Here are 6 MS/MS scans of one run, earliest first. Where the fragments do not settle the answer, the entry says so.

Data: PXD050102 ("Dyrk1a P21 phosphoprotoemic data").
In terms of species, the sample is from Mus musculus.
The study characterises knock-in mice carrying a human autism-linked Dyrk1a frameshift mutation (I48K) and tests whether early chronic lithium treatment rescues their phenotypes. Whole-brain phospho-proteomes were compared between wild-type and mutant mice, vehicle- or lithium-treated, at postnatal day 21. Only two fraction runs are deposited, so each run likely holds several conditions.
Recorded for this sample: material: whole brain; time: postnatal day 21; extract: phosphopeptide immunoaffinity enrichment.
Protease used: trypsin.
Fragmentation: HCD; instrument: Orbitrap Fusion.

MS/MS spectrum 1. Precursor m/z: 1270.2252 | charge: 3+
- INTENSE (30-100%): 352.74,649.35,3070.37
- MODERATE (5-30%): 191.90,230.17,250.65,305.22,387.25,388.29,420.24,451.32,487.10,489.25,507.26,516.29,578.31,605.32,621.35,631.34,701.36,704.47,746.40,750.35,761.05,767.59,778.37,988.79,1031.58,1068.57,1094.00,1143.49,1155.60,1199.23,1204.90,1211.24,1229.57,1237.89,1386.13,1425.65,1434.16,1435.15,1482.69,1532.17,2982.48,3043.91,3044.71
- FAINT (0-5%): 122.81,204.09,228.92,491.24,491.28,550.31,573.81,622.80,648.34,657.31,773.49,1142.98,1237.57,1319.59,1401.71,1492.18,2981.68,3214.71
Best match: (tmtpro)-DGTAPPPQSPSSPGSGQDEDWS(ph)DEES(ph)PRK(tmtpro) (99%)
Mods: a TMTpro tag on the N-terminus, phosphorylation on S22, phosphorylation on S26 and a TMTpro tag on K29
Formula: C141[13C]14H238N38[15N]4O65P2
Protein's organism: Mus musculus
Precursor neutral mass: 3807.654 Da
Peak assignments: y1 +K(tmtpro) = 451.32 | y3 +PR = 704.47 | y3(2+) = 352.74 | y7(2+) = 622.80 | b1 +(tmtpro)-D = 420.24 | b3 +GT = 578.31 | b4 +A = 649.35 | b5 +P = 746.40 | b8 +PPQ = 1068.57 | b9 +S = 1155.60 | y4-H3PO4 = 773.49 | y4-H3PO4(2+) = 387.25 | y6-H3PO4 = 1031.58 | y6-H3PO4(2+) = 516.29 | y7-H3PO4(2+) = 573.81 | y8-H3PO4(2+) = 657.31 | y9-H3PO4(2+) = 750.35 | y17-H3PO4(2+) = 1142.98 | b4-H2O = 631.34 | a3 = 550.31 | a4 = 621.35 | p-H3PO4(3+) = 1237.57 | internal PPPQS = 507.26 | tag ion = 305.22 | y17-H3PO4(2+) iso1 = 1143.49

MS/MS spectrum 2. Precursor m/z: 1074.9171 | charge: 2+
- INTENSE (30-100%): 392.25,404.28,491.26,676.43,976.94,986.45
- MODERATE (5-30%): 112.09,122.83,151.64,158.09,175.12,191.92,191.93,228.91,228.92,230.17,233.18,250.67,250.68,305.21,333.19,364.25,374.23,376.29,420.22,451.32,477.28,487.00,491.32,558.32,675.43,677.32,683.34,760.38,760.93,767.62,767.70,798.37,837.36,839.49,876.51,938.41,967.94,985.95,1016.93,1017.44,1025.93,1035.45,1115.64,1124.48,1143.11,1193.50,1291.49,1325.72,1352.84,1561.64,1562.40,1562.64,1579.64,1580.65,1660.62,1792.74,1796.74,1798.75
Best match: (tmtpro)-S(ph)PSSDS(ph)WTC(cam)ADASTGR (45%); or (tmtpro)-SPS(ph)SDS(ph)WTC(cam)ADASTGR (35%); or (tmtpro)-SPSS(ph)DS(ph)WTC(cam)ADASTGR (15%)
The doubt is over which residue is modified.
Protein's organism: Mus musculus
Precursor neutral mass: 2147.820 Da
Peak assignments for the first candidate: y1 +R = 175.12 | y3 +TG = 333.19 | y4 +S = 420.22 | y5 +A = 491.26 | y7 +AD = 677.32 | y8 +C(cam) = 837.36 | y9 +T = 938.41 | y10 +W = 1124.48 | y11 +S(ph) = 1291.49 | y1-NH3 = 158.09 | y11-H3PO4 = 1193.50 | y15-H3PO4 = 1579.64 | y15-NH3 = 1660.62 | b3-H3PO4 = 558.32 | b5-H3PO4 = 760.38 | p-H3PO4(2+) = 1025.93 | imm. R-NH3 = 112.09 | tag ion = 305.21 | y15-H3PO4 iso1 = 1580.65

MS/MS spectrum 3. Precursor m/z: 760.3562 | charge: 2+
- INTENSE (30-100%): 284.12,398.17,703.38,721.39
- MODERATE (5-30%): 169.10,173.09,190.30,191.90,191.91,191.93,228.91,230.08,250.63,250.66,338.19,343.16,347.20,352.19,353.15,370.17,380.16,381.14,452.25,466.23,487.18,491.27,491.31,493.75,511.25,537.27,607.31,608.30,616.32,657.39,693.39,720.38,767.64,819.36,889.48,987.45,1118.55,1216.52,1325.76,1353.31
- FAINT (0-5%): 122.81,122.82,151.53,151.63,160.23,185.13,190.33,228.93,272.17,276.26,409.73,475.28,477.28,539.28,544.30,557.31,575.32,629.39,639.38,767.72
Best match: (tmtpro)-M(ox)SS(ph)LPADNLAT (95%)
Mods: a TMTpro tag on the N-terminus, oxidation on M1 and phosphorylation on S3
Formula: C54[13C]7H104N13[15N]2O25PS
Protein's organism: Mus musculus
Precursor neutral mass: 1518.698 Da
Peak assignments: b1 +(tmtpro)-M(ox) = 452.25 | b2 +S = 539.28 | b4 +S(ph)L = 819.36 | b6 +PA = 987.45 | b8 +DN = 1216.52 | y2-H2O = 173.09 | b2-CH4SO = 475.28 | b3-H3PO4 = 608.30 | b4-H3PO4 = 721.39 | b6-H3PO4 = 889.48 | b8-H3PO4 = 1118.55 | internal PAD = 284.12 | internal DNL = 343.16 | internal PADN = 398.17 | internal PADNL = 511.25

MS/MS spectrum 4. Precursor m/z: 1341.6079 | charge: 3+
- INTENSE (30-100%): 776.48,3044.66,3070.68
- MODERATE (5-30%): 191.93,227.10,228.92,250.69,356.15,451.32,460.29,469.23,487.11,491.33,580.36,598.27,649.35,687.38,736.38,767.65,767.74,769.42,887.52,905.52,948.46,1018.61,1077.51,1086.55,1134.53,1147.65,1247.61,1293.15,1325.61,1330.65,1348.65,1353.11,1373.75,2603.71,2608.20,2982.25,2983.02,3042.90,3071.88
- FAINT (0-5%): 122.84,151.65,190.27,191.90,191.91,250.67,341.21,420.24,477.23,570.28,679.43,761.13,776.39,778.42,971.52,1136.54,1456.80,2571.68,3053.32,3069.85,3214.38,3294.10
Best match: (tmtpro)-GSAESPDEGITTTEGEGEC(cam)EQT(ph)PEELEPVEK(tmtpro) (90%); or (tmtpro)-GSAESPDEGITTT(ph)EGEGEC(cam)EQTPEELEPVEK(tmtpro) (5%)
The doubt is over which residue is modified.
Mods: a TMTpro tag on the N-terminus, carbamidomethylation on C19, phosphorylation on T22 and a TMTpro tag on K31
Formula: C151[13C]14H263N36[15N]4O71PS
Protein's organism: Mus musculus
Precursor neutral mass: 4021.802 Da
Peak assignments for the first candidate: y1 +K(tmtpro) = 451.32 | y2 +E = 580.36 | y3 +V = 679.43 | y4 +P = 776.48 | y5 +E = 905.52 | y6 +L = 1018.61 | y7 +E = 1147.65 | y9 +PE = 1373.75 | y9(2+) = 687.38 | b4 = 649.35 | b5 +S = 736.38 | b7 +PD = 948.46 | b8 +E = 1077.51 | b9 +G = 1134.53 | b10 +I = 1247.61 | b11 +T = 1348.65 | y5-H2O = 887.52 | y10-H3PO4 = 1456.80 | b11-H2O = 1330.65 | internal PE = 227.10 | internal PEE = 356.15 | internal PEEL = 469.23 | internal PEELE = 598.27

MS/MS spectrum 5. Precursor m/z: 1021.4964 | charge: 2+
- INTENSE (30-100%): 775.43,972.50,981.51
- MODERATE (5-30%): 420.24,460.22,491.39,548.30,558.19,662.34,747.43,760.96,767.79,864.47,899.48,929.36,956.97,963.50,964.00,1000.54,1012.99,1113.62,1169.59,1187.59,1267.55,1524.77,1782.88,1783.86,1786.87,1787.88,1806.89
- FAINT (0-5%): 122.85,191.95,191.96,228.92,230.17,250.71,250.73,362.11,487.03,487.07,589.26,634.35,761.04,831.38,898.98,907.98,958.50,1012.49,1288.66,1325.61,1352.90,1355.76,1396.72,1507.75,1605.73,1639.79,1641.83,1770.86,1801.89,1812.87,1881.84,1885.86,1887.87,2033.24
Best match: (tmtpro)-DQNLPQILEESRS(ph)E (85%); or (tmtpro)-DQNLPQILEES(ph)RSE (10%)
The doubt is over which residue is modified.
Mods: a TMTpro tag on the N-terminus and phosphorylation on S13
Formula: C76[13C]7H138N21[15N]2O34P
Protein's organism: Mus musculus
Precursor neutral mass: 2040.978 Da
Peak assignments for the first candidate: y4 = 558.19 | y7 +LEE = 929.36 | y10 +PQI = 1267.55 | b1 +(tmtpro)-D = 420.24 | b2 +Q = 548.30 | b3 +N = 662.34 | b4 +L = 775.43 | b6 +PQ = 1000.54 | b7 +I = 1113.62 | b9 +LE = 1355.76 | b12(2+) +ESR = 864.47 | y4-H3PO4 = 460.22 | y5-H3PO4 = 589.26 | y7-H3PO4 = 831.38 | y10-H3PO4 = 1169.59 | y12-H3PO4 = 1396.72 | y13-H3PO4 = 1524.77 | y13-NH3 = 1605.73 | b13-H3PO4(2+) = 898.98 | a3 = 634.35 | a4 = 747.43 | p-H3PO4(2+) = 972.50 | p-H2O(2+) = 1012.49 | b13-H3PO4(2+) iso1 = 899.48 | p-H2O(2+) iso1 = 1012.99

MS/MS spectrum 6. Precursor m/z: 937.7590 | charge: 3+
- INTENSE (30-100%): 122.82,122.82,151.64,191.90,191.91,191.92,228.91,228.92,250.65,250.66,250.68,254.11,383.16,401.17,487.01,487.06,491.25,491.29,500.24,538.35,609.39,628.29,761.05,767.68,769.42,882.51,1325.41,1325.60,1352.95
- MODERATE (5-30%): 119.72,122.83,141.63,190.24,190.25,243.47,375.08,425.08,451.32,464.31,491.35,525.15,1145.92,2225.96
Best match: (ac)-AASEVAGLGAGTPS(ph)PSES(ph)SALC(cam)ASK(tmtpro) (15%); or (ac)-AASEVAGLGAGTPS(ph)PSESS(ph)ALC(cam)ASK(tmtpro) (10%); or (ac)-AASEVAGLGAGT(ph)PS(ph)PSESSALC(cam)ASK(tmtpro) (10%); or (ac)-AASEVAGLGAGTPS(ph)PS(ph)ESSALC(cam)ASK(tmtpro) (10%)
The doubt is over which residue is modified.
Precursor neutral mass: 2810.255 Da
Peak assignments for the first candidate: y1 +K(tmtpro) = 451.32 | y2 +S = 538.35 | y3 +A = 609.39 | y4 +C(cam) = 769.42 | y5 +L = 882.51 | b4 = 401.17 | b5 +V = 500.24 | b7 +AG = 628.29 | b3-H2O = 254.11 | b4-H2O = 383.16